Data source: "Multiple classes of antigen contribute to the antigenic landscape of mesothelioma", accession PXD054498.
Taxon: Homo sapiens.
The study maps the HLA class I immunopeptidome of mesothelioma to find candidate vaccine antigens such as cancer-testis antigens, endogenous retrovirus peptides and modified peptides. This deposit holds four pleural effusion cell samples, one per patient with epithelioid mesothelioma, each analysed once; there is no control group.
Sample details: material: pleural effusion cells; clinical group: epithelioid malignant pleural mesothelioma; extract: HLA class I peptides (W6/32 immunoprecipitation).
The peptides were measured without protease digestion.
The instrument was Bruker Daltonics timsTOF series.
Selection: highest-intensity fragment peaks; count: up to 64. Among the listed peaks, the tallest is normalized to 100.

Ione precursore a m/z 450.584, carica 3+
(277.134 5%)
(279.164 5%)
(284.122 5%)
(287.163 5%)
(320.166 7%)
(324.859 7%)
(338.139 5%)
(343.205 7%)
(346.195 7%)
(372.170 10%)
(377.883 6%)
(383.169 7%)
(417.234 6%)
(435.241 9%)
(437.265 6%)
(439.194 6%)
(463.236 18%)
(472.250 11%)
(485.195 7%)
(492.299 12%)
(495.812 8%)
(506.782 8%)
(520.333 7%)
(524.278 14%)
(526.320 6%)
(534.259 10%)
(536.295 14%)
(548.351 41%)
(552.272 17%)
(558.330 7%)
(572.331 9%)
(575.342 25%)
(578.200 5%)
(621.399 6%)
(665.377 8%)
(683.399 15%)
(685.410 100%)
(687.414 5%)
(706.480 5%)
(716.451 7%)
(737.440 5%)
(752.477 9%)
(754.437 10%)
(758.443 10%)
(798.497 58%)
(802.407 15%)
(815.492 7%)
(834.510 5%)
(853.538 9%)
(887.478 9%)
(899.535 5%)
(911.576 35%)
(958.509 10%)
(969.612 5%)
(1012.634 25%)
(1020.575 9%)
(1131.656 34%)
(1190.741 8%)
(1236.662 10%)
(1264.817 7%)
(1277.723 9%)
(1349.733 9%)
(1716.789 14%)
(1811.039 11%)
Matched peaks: 279.164 is y2, 338.139 is b3, 343.205 is y5^2+, 439.194 is b4, 520.333 is int(LLHR), 524.278 is a5, 534.259 is b5-H2O, 536.295 is b9^2+, 548.351 is y4, 552.272 is b5, 575.342 is y9^2+, 665.377 is b6, 685.410 is y5, 798.497 is y6, 802.407 is b7, 911.576 is y7, 958.509 is b8, 1012.634 is y8, 1131.656 is y9-H2O
Peptide: AEHTLLHRLFL
Estimated probability: 90%
Not ruled out: none found
Modifications: none
Elemental formula: C63H100N18O15
Calculated mass: 1348.7616 Da
Explained intensity: 55%
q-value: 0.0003
Protein's organism: Homo sapiens
Order taken from the database: A1-E2, F10-L11